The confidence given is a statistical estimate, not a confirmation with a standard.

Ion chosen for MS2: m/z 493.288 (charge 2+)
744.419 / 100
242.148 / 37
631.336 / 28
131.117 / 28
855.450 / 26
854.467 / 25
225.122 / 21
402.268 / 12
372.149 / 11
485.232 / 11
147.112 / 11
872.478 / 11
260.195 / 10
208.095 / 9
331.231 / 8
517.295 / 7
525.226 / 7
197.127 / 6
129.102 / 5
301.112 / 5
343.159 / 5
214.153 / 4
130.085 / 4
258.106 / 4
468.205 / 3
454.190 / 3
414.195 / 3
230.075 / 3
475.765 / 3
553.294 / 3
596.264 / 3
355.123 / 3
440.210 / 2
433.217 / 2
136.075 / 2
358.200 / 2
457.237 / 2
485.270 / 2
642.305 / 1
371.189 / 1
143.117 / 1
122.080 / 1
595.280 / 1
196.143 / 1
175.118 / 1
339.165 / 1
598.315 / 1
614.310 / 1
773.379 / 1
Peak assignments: 147.112 y1 | 260.195 y2 | 331.231 y3 | 402.268 y4 | 517.295 y5 | 631.336 y6 | 744.419 y7 | 872.478 y8 | 242.148 b2 | 129.102 y1-H2O | 130.085 y1-NH3 | 614.310 y6-NH3 | 854.467 y8-H2O | 855.450 y8-NH3 | 225.122 b2-NH3 | 214.153 a2 | 230.075 internal ND | 258.106 internal DAA | 301.112 internal NDA | 343.159 internal LND | 371.189 internal DAAL | 372.149 internal NDAA | 414.195 internal LNDA
ID: LQLNDAALK 0.99
Calculated monoisotopic mass: 984.5604 Da | Intensity explained: 77% | Backbone bonds with an ion: 8 of 8 | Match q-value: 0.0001 | Source protein: Translation factor GUF1 homolog, chloroplastic (At5g08650, Q9FNM5) | Location: 398-406 | Stretches of unproven order: none

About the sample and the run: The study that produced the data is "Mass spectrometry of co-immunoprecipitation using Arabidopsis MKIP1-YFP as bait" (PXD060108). organism=Arabidopsis thaliana. Experimental condition: strain: Col-0; extract: anti-YFP co-immunoprecipitate. Digestion: trypsin. The mass spectrometer was Q Exactive. Charge deconvolution was applied to those fragments whose charge was readable.